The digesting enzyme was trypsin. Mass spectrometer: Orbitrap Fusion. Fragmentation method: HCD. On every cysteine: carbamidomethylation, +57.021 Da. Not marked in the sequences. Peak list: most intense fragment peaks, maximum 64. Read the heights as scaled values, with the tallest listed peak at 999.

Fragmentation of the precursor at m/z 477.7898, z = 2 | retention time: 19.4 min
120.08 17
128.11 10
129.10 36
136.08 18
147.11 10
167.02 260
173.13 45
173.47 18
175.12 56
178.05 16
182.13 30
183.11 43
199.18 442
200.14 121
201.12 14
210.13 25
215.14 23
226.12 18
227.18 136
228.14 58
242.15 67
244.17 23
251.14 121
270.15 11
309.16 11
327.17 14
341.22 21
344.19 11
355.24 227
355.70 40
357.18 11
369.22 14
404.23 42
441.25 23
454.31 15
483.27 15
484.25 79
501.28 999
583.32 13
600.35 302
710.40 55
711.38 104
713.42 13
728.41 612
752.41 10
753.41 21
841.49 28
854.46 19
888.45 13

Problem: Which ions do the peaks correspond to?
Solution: y1 at 175.12, a2 at 199.18, int. QV-CO at 200.14, int. PGA at 226.12, b2 at 227.18, int. QV at 228.14, int. IQ at 242.15, y5(2+) at 251.14, int. PGAT at 327.17, int. IQV at 341.22, b3 at 355.24, y7-H2O(2+) at 355.70, y4 at 404.23, b4 at 454.31, y5-H2O at 483.27, y5-NH3 at 484.25, y5 at 501.28, y6-NH3 at 583.32, y6 at 600.35, y7-H2O at 710.40, y7-NH3 at 711.38, y7 at 728.41, y8 at 841.49

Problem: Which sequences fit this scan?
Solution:
1. LIQVPGATR - very strong, 99%

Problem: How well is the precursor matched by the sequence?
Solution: The error is -0.8 ppm relative to the theoretical m/z of 477.7902.

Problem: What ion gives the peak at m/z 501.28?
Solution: The signal at m/z 501.28 is annotated y5: the last 5 residues (PGATR), charge 1+.